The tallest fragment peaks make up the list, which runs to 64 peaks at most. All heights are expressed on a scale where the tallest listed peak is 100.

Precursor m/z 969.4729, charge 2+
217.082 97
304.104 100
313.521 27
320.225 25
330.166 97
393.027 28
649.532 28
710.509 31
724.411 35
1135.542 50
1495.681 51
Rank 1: SELISC[Carbamidomethyl]IENGNYAK[Acetyl]AAR
Probability: 90%
Could also be: none found
Modifications: carbamidomethylation on C6 and acetylation on K14
Elemental formula: C81H132N24O29S
Monoisotopic mass: 1936.9313 Da
Mass error: -0.0 ppm
Backbone bonds with an ion: 4 of 16
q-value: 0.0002
Species: Mus musculus
Measured neutral mass: 1936.931 Da
Ion assignments: 1135.542 -> y10; 1495.681 -> y13; 217.082 -> b2; 330.166 -> b3

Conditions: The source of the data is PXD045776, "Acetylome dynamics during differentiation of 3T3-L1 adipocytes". The sample analysed here came from Mus musculus. Recorded for this sample: strain: 3T3-L1; material: differentiating adipocyte cells; extract: acetyl-lysine peptide immunoaffinity enrichment. Digestion of the proteins employed trypsin. The mass spectrometer used for acquisition was Q Exactive HF.